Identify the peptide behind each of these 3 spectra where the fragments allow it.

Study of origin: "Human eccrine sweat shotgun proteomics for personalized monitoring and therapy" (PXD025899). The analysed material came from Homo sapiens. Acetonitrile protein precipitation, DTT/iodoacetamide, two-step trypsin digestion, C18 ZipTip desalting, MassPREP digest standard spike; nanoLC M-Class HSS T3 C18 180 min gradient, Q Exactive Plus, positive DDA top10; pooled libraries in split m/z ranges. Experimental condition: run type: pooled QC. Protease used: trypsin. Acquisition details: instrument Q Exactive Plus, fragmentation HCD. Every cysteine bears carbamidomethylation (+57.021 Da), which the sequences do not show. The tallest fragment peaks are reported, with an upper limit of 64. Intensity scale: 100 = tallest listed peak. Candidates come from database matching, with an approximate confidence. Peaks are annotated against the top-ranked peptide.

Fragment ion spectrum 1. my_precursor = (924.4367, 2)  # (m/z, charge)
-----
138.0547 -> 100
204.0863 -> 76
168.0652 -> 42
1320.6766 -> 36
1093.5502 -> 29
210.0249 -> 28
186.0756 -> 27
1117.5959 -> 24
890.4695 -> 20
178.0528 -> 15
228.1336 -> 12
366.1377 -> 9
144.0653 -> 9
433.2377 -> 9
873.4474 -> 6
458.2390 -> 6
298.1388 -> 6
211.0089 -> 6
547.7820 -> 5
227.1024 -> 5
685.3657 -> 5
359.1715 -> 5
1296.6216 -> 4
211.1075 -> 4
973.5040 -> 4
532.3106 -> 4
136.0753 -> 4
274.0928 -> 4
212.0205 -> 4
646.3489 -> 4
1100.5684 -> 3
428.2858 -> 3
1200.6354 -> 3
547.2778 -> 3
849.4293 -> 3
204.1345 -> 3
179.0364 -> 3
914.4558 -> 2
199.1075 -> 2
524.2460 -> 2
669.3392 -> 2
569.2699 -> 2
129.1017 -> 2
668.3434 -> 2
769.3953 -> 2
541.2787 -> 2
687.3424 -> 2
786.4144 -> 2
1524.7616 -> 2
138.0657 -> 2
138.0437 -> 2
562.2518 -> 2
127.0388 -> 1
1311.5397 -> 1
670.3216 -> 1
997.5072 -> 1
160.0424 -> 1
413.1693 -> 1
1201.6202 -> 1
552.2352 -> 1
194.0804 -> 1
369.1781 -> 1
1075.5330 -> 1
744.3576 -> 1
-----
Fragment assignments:
204.1345,y2 +GK
433.2377,y4 +TQ
532.3106,y5 +V
646.3489,y6 +N
890.4695,y8 +PF
228.1336,b2 +VQ
685.3657,b6
786.4144,b7 +T
914.4558,b8 +Q
129.1017,y1-H2O
873.4474,y8-NH3
211.1075,b2-NH3
569.2699,b5-NH3
668.3434,b6-NH3
769.3953,b7-NH3
138.0547,HexNAc fragment oxonium
144.0653,HexNAc fragment oxonium
168.0652,HexNAc-2H2O oxonium
186.0756,HexNAc-H2O oxonium
204.0863,HexNAc oxonium
366.1377,HexHexNAc oxonium
1117.5959,Y0
1320.6766,Y1
359.1715,internal PFN
458.2390,internal PFNV
687.3424,internal PFNVTQ
Sequences that fit:
1. VQPFNVTQGK carrying about 730 Da of N-glycan of unsettled composition [0.90]

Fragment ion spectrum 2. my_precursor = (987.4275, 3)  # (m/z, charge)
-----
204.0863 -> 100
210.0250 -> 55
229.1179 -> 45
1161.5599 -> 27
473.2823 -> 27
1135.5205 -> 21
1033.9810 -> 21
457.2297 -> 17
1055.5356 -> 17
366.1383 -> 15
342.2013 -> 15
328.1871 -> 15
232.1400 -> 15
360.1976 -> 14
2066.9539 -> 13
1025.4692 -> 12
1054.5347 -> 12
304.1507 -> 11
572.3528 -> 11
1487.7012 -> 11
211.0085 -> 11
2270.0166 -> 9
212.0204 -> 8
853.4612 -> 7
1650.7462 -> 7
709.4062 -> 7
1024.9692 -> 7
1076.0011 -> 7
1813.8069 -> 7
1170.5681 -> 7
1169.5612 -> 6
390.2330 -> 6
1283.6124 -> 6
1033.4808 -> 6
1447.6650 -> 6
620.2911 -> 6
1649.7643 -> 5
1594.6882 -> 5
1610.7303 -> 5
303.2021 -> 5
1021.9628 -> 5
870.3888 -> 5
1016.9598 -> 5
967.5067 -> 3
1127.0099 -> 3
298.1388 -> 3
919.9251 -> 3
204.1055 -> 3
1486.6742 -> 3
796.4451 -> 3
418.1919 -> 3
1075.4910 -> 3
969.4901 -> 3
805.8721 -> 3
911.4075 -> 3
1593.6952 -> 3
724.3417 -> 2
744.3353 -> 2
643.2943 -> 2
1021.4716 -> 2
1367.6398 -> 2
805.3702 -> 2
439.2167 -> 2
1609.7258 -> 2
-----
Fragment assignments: -
Sequences that fit: no confident match

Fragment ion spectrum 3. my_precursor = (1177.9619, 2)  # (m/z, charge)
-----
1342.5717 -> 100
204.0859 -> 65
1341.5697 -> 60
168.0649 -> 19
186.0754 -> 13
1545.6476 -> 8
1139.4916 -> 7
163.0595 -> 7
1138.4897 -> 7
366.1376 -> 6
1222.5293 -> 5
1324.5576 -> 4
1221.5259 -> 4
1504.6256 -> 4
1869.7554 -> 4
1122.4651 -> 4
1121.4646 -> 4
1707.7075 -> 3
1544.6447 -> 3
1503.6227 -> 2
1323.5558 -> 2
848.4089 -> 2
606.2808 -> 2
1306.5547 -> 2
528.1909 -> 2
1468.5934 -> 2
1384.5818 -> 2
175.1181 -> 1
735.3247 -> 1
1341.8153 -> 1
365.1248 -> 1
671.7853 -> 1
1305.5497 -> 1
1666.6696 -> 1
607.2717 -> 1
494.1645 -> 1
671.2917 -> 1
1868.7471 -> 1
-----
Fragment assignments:
175.1181,y1 +R
365.1248,b3 +FGC
494.1645,b4 +E
168.0649,HexNAc-2H2O oxonium
186.0754,HexNAc-H2O oxonium
204.0859,HexNAc oxonium
366.1376,HexHexNAc oxonium
528.1909,Hex2HexNAc oxonium
671.2917,Y1++
1138.4897,Y0
1341.5697,Y1
1544.6447,Y2
1868.7471,Y4
1139.4916,Y0 13C
Sequences that fit:
1. FGCEIENN[Glycan:HexNAc2Hex5]R [0.90]